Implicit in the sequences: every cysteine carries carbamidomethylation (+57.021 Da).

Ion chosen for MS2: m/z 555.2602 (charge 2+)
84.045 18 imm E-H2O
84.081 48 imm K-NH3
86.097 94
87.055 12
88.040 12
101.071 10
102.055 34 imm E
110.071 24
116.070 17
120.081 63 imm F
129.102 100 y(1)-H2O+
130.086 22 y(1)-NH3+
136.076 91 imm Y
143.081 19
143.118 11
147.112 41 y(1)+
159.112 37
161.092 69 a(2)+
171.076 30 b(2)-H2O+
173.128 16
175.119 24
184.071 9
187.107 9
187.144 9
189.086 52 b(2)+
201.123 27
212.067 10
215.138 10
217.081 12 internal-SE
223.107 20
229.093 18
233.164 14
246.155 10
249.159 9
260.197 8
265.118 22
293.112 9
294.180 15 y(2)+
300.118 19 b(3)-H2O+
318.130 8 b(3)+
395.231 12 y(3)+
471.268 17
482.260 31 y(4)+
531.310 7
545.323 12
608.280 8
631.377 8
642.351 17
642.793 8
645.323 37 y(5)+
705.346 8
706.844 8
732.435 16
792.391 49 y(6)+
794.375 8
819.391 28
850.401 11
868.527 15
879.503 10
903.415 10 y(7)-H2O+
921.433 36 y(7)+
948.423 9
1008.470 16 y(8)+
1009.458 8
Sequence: TSEFYSTFK
Posterior probability: 0.99
PTMs: none; Chemical formula: C52H72N10O17; Theoretical neutral mass: 1108.5077 Da; Error: -1.7 ppm; Intensity explained: 55%; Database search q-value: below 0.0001; From protein: Uncharacterized protein (A0A7M7IUA6); Protein's organism: Nasonia vitripennis; Order not shown by the fragments: none

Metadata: The sample analysed here came from Nasonia vitripennis. The enzyme used for digestion was trypsin. The mass spectrometer was Q Exactive HF.